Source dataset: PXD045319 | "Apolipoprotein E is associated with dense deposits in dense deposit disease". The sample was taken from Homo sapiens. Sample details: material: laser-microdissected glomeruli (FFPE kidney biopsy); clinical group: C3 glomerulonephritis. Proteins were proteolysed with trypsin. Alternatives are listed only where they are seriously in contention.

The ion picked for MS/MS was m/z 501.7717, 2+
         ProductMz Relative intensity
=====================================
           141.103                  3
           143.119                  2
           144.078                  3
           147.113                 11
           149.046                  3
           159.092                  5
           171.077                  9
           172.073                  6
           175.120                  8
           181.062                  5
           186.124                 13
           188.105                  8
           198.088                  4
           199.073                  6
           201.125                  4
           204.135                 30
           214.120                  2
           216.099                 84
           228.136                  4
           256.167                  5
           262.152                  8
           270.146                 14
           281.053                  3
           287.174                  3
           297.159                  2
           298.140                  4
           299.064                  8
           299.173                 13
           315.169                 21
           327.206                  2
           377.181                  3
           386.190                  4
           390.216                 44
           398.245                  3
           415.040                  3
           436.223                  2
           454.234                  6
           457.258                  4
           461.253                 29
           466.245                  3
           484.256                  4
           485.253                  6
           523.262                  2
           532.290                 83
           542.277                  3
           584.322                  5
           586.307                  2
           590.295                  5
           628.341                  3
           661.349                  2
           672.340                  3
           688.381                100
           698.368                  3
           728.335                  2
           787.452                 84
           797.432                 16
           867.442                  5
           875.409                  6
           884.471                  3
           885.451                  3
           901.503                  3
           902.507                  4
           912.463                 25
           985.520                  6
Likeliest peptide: TNVK[+27.9949]AAWGK (probable)
Modified residues: formylation on K4 | Theoretical neutral mass: 1001.5294 Da | Precursor error: -0.6 ppm | Order not fixed by the main ion series: none
Peak annotations: y1 (147.113); imm W (159.092); y2-H2O (186.124); a2 (188.105); b2-H2O (198.088); b2-NH3 (199.073); y2 (204.135); int. NV (214.120); b2 (216.099); int. K[+27.9949]A (228.136); int. VK[+27.9949] (256.167); a3 (287.174); b3-H2O (297.159); b3-NH3 (298.140); int. K[+27.9949]AA (299.173); b3 (315.169); int. VK[+27.9949]A (327.206); y3 (390.216); int. VK[+27.9949]AA (398.245); b4-NH3 (454.234); y4 (461.253); int. K[+27.9949]AAW (485.253); y5 (532.290); y6 (688.381); y7 (787.452); y8-NH3 (884.471); y8 (901.503)